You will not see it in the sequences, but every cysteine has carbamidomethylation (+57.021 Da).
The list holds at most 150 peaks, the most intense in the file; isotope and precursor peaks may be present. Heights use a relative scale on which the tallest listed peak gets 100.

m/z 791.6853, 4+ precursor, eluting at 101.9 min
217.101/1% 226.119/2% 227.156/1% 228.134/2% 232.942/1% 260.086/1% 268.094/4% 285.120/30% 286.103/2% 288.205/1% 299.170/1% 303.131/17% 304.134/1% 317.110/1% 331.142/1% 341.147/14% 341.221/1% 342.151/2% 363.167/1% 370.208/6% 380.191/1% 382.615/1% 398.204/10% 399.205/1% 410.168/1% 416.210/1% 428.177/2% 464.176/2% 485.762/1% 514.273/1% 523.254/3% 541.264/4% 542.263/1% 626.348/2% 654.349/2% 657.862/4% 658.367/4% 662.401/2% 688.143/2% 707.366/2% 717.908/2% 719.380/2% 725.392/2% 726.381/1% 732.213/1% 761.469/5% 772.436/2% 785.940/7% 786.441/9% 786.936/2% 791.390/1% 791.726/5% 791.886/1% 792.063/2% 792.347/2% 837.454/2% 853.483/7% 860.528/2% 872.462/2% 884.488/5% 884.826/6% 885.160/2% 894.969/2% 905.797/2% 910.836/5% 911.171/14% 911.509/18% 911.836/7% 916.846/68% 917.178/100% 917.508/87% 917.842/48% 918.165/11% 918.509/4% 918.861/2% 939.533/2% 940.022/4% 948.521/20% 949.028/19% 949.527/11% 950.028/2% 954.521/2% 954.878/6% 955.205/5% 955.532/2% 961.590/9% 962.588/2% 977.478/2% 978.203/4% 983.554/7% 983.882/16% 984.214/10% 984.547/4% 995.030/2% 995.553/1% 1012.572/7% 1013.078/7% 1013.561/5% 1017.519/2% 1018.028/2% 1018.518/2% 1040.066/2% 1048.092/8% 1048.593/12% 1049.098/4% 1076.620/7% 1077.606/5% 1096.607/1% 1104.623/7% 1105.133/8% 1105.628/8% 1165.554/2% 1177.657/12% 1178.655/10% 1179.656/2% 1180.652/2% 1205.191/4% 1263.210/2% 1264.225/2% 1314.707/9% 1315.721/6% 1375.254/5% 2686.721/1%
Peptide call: SQSLPGADSLLAKPIDKQHTDTVVNFLIR
Match confidence: 0.99
Alternatives: none
PTMs: none | Calculated monoisotopic mass: 3162.7037 Da | Error: +2.6 ppm | Precursor neutral mass: 3162.712 Da
Peak identities: 226.119 (int. PGA), 285.120 (b3-H2O), 286.103 (b3-NH3), 288.205 (y2), 303.131 (b3), 304.134 (b3 13C), 341.147 (int. PGAD), 342.151 (int. PGAD 13C), 398.204 (b4-H2O), 399.205 (b4-H2O 13C), 416.210 (b4), 428.177 (int. PGADS), 541.264 (int. PGADSL), 542.263 (int. PGADSL 13C), 657.862 (y11^2), 658.367 (y11^2 13C), 662.401 (y5), 761.469 (y6), 785.940 (y13^2), 786.441 (y13^2 13C), 786.936 (y13^2 13C2), 860.528 (y7), 884.488 (y24^3), 884.826 (y24^3 13C), 885.160 (y24^3 13C2), 916.846 (y25^3), 917.178 (y25^3 13C), 917.508 (y25^3 13C2), 917.842 (y25^3 13C3), 939.533 (y16-H2O^2), 940.022 (y16-NH3^2), 948.521 (y16^2), 949.028 (y16^2 13C), 949.527 (y16^2 13C2), 950.028 (y16^2 13C3), 954.521 (y26^3), 961.590 (y8), 962.588 (y8 13C), 983.554 (y27^3), 983.882 (y27^3 13C), 984.214 (y27^3 13C2), 984.547 (y27^3 13C3), 1012.572 (y17^2), 1013.078 (y17^2 13C), 1048.092 (y18^2), 1048.593 (y18^2 13C), 1049.098 (y18^2 13C2), 1076.620 (y9), 1104.623 (y19^2), 1105.133 (y19^2 13C), 1105.628 (y19^2 13C2), 1177.657 (y10), 1178.655 (y10 13C), 1179.656 (y10 13C2), 1180.652 (y10 13C3), 1314.707 (y11), 1315.721 (y11 13C)

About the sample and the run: Sample species: Homo sapiens. The sample: treatment: SP1 motif DNA; method: label-free; reduction/alkylation: DTT and iodoacetamide. Digest: trypsin. Method used for fragmentation: HCD.